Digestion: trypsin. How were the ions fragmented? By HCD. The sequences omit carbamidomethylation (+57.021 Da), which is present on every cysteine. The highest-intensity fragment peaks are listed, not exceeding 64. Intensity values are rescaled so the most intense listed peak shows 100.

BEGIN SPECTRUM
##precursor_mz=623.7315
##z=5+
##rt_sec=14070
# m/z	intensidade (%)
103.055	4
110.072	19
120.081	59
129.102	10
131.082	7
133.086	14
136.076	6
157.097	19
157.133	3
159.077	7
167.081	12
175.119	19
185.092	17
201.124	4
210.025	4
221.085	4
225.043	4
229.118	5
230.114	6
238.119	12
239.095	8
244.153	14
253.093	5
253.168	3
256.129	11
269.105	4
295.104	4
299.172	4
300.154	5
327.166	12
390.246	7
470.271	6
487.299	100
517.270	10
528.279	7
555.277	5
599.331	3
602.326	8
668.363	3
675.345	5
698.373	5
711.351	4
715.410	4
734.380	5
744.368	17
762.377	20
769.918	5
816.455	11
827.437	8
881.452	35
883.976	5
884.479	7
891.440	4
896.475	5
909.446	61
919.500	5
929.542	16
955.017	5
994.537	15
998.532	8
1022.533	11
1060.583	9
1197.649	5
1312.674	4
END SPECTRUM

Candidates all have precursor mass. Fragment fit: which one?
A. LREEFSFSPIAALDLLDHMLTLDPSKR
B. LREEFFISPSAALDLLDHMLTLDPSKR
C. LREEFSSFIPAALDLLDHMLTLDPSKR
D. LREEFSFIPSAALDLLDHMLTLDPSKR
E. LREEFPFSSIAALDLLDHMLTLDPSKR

The answer is D, LREEFSFIPSAALDLLDHMLTLDPSKR.

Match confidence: very strong
Matched peaks:
487.299,y4
909.446,b7
120.081,F immonium
881.452,a7
762.377,b6
110.072,H immonium
175.119,y1
157.097,PS-CO internal
744.368,b6-H2O
185.092,PS internal
929.542,y8
994.537,a8
244.153,y4^2
327.166,PSAA internal
167.081,PS-H2O internal
1022.533,b8
816.455,y7
256.129,b4-NH3^2
1060.583,y9
602.326,y5
827.437,y14^2
998.532,y18^2
884.479,y15^2 isotope
159.077,SA internal
131.082,SA-CO internal
390.246,y3
528.279,b4
230.114,SAA internal
470.271,y4-NH3
300.154,ALD internal
883.976,y15^2
675.345,b5
229.118,LD internal
769.918,y13^2
919.500,y16^2
955.017,y17^2
698.373,y19^3
555.277,PSAALD internal
253.093,DH internal
1197.649,y10
734.380,a6
715.410,y6
201.124,LD-CO internal
269.105,HM internal
1312.674,y11
891.440,b7-H2O
253.168,b2-NH3
599.331,y10^2